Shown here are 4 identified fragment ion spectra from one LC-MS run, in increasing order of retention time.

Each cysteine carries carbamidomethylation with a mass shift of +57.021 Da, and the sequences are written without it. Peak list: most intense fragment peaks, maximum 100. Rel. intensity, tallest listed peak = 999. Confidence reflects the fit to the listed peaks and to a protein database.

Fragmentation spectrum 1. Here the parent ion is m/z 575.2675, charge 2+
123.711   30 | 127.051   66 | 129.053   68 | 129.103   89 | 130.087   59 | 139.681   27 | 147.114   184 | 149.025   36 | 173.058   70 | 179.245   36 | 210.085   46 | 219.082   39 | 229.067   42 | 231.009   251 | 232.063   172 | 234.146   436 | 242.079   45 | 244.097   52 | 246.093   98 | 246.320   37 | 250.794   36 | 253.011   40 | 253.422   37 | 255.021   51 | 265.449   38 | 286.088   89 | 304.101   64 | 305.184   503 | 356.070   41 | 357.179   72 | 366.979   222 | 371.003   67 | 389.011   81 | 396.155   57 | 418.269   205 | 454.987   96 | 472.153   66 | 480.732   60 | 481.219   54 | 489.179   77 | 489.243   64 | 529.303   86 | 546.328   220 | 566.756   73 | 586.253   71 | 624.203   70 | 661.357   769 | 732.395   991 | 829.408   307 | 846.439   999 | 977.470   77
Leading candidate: GDMNADQLASK (0.99)
Annotation:
| m/z | ion |
|---|---|
| 147.11 | y1 |
| 234.15 | y2 |
| 305.18 | y3 |
| 418.27 | y4 |
| 546.33 | y5 |
| 661.36 | y6 |
| 732.40 | y7 |
| 846.44 | y8 |
| 977.47 | y9 |
| 489.24 | y9^2 |
| 173.06 | b2 |
| 304.10 | b3 |
| 489.18 | b5 |
| 129.10 | y1-H2O |
| 130.09 | y1-NH3 |
| 529.30 | y5-NH3 |
| 829.41 | y8-NH3 |
| 480.73 | y9-NH3^2 |
| 286.09 | b3-H2O |
| 472.15 | b5-NH3 |
| 566.76 | p-NH3^2 |
| 244.10 | int(DQ) |
| 246.09 | int(MN) |
| 357.18 | int(DQL) |

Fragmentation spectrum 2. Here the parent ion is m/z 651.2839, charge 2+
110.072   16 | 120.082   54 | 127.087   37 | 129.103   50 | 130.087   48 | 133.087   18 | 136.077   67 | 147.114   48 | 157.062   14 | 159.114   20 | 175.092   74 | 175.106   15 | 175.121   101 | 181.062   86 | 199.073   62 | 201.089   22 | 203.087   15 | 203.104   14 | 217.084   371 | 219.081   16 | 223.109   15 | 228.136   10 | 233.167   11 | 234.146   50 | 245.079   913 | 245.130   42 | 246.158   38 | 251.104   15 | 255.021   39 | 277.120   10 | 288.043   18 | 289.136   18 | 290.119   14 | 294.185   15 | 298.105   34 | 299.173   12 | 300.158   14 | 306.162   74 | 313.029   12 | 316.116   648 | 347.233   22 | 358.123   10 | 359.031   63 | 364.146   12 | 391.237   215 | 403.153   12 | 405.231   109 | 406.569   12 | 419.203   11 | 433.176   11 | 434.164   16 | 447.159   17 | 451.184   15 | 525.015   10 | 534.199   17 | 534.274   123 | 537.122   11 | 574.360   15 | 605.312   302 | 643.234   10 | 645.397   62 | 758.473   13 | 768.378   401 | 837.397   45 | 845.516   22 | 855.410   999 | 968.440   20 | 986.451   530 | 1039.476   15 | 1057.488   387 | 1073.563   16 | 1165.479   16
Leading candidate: DEAMSYAEVMR (0.99)
Annotation:
| m/z | ion |
|---|---|
| 175.12 | y1 |
| 306.16 | y2 |
| 405.23 | y3 |
| 534.27 | y4 |
| 605.31 | y5 |
| 768.38 | y6 |
| 855.41 | y7 |
| 986.45 | y8 |
| 1057.49 | y9 |
| 245.08 | b2 |
| 316.12 | b3 |
| 447.16 | b4 |
| 289.14 | y2-NH3 |
| 837.40 | y7-H2O |
| 419.20 | y7-H2O^2 |
| 968.44 | y8-H2O |
| 1039.48 | y9-H2O |
| 298.11 | b3-H2O |
| 217.08 | a2 |
| 175.09 | int(AM-CO) |
| 201.09 | int(EA) |
| 203.09 | int(AM) |
| 219.08 | int(MS) |
| 223.11 | int(SY-CO) |
| 251.10 | int(SY) |
| 290.12 | int(AMS) |
| 300.16 | int(AEV) |
| 451.18 | int(SYAE) |
| 136.08 | immonium Y |

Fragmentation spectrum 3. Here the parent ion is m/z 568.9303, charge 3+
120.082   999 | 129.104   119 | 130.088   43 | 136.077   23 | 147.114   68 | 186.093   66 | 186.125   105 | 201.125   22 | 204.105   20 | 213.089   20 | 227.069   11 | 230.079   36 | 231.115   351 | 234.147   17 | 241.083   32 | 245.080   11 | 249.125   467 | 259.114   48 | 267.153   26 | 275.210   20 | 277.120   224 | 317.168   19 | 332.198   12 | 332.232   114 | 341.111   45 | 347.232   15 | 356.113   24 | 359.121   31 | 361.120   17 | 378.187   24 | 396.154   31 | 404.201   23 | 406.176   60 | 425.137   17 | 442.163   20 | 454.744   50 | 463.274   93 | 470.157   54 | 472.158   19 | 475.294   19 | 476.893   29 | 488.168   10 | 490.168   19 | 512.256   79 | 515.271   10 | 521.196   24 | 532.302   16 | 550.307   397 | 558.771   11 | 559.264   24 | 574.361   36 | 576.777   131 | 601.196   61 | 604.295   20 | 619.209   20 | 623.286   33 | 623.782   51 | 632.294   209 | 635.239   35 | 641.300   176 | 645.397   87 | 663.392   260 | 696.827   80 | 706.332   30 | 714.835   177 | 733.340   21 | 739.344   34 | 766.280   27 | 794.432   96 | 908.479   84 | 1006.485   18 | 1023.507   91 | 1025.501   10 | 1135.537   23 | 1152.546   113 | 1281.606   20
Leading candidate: EFFEEDNMLSMGKK (0.99)
Annotation:
| m/z | ion |
|---|---|
| 147.11 | y1 |
| 275.21 | y2 |
| 332.23 | y3 |
| 463.27 | y4 |
| 550.31 | y5 |
| 663.39 | y6 |
| 332.20 | y6^2 |
| 794.43 | y7 |
| 908.48 | y8 |
| 454.74 | y8^2 |
| 1023.51 | y9 |
| 512.26 | y9^2 |
| 1152.55 | y10 |
| 576.78 | y10^2 |
| 641.30 | y11^2 |
| 714.84 | y12^2 |
| 476.89 | y12^3 |
| 277.12 | b2 |
| 129.10 | y1-H2O |
| 130.09 | y1-NH3 |
| 532.30 | y5-H2O |
| 1006.49 | y9-NH3 |
| 632.29 | y11-H2O^2 |
| 406.18 | b3-H2O |
| 249.13 | a2 |
| 186.13 | int(GK) |
| 201.13 | int(LS) |
| 227.07 | int(ED-H2O) |
| 230.08 | int(DN) |
| 245.08 | int(ED) |
| 317.17 | int(MGK) |
| 341.11 | int(EDN-H2O) |
| 359.12 | int(EDN) |
| 361.12 | int(DNM) |
| 404.20 | int(SMGK) |
| 488.17 | int(EEDN) |
| 490.17 | int(EDNM) |
| 521.20 | int(FEED) |
| 120.08 | immonium F |

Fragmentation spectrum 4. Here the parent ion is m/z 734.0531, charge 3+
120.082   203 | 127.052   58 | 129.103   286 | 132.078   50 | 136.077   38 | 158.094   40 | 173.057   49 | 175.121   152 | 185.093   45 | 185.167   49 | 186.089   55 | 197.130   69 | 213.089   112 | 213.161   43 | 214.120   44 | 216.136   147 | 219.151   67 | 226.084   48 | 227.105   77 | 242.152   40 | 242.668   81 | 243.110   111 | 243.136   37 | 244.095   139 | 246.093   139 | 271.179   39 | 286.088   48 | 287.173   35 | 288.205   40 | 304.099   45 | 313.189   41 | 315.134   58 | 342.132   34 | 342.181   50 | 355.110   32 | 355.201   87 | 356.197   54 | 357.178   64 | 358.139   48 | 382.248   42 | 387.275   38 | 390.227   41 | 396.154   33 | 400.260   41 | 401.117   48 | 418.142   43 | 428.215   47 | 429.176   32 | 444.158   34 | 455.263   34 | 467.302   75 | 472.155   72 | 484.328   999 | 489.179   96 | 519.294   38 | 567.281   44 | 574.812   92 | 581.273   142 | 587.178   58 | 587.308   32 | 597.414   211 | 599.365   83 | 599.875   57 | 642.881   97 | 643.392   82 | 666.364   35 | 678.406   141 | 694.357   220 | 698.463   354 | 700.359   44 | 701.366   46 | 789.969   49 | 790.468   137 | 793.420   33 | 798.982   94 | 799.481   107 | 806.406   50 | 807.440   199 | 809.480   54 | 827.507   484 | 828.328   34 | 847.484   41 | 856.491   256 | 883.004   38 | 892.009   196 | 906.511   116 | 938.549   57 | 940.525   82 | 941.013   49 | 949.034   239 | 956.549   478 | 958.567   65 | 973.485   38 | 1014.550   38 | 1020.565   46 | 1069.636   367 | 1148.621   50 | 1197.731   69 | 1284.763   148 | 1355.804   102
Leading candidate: GDMNADQLASKLEETLPVIR (0.99)
Annotation:
| m/z | ion |
|---|---|
| 175.12 | y1 |
| 288.21 | y2 |
| 387.28 | y3 |
| 484.33 | y4 |
| 242.67 | y4^2 |
| 597.41 | y5 |
| 698.46 | y6 |
| 827.51 | y7 |
| 956.55 | y8 |
| 1069.64 | y9 |
| 1197.73 | y10 |
| 599.37 | y10^2 |
| 1284.76 | y11 |
| 642.88 | y11^2 |
| 1355.80 | y12 |
| 678.41 | y12^2 |
| 798.98 | y14^2 |
| 856.49 | y15^2 |
| 892.01 | y16^2 |
| 949.03 | y17^2 |
| 1014.55 | y18^2 |
| 173.06 | b2 |
| 304.10 | b3 |
| 418.14 | b4 |
| 489.18 | b5 |
| 158.09 | y1-NH3 |
| 271.18 | y2-NH3 |
| 467.30 | y4-NH3 |
| 789.97 | y14-H2O^2 |
| 790.47 | y14-NH3^2 |
| 847.48 | y15-H2O^2 |
| 883.00 | y16-H2O^2 |
| 940.53 | y17-NH3^2 |
| 286.09 | b3-H2O |
| 401.12 | b4-NH3 |
| 472.16 | b5-NH3 |
| 587.18 | b6-NH3 |
| 828.33 | b8-NH3 |
| 185.17 | int(VI-CO) |
| 186.09 | int(NA) |
| 197.13 | int(PV) |
| 213.16 | int(VI) |
| 216.14 | int(SK) |
| 242.15 | int(QL) |
| 243.14 | int(LE) |
| 244.10 | int(DQ) |
| 246.09 | int(MN) |
| 287.17 | int(ASK) |
| 313.19 | int(QLA) |
| 315.13 | int(ADQ) |
| 357.18 | int(DQL) |
| 400.26 | int(LASK) |
| 428.22 | int(ADQL) |
| 429.18 | int(NADQ) |
| 799.48 | y14^2 13C |

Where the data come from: Sample organism: Homo sapiens. Peptides were fragmented with HCD.